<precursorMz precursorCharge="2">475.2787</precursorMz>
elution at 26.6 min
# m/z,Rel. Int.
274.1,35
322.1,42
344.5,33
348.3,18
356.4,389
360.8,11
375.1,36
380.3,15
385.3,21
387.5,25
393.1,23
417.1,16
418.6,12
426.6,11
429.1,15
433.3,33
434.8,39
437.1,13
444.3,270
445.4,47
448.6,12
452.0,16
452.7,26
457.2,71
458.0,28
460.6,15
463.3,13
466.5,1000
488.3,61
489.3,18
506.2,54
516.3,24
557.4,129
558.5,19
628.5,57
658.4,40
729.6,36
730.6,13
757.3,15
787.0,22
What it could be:
1. YGTALGIVR: 99%
Error: +3.8 ppm
Explained intensity: 82%
Source protein: Methylthioribose-1-phosphate isomerase (Tb11.01.2780, Q383H9)
Protein positions: 185-193
Residues the ladder does not order: Y1-G2, G6-I7, V8-R9
Assigned peaks: y2 274.1, b3 322.1, y7-18^2 356.4, b4-18 375.1, b4 393.1, y4 444.3, y4 isotope 445.4, parent-18^2 466.5, b5-18 488.3, b5-18 isotope 489.3, b5 506.2, y5 557.4, y5 isotope 558.5, y6 628.5, b7-18 658.4, y7 729.6, y7 isotope 730.6

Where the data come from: The sample was prepared from Trypanosoma brucei. Sample conditions: material: cell lysate; treatment: affinity pull-down with TbUMSBP2 bait; extract: high-salt eluate, SDS-PAGE gel band, tryptic digest. Enzymatic digestion was performed using trypsin. Fragmentation by CID; spectra measured on LTQ Orbitrap. MS2 resolution: low (0.5 m/z tolerance).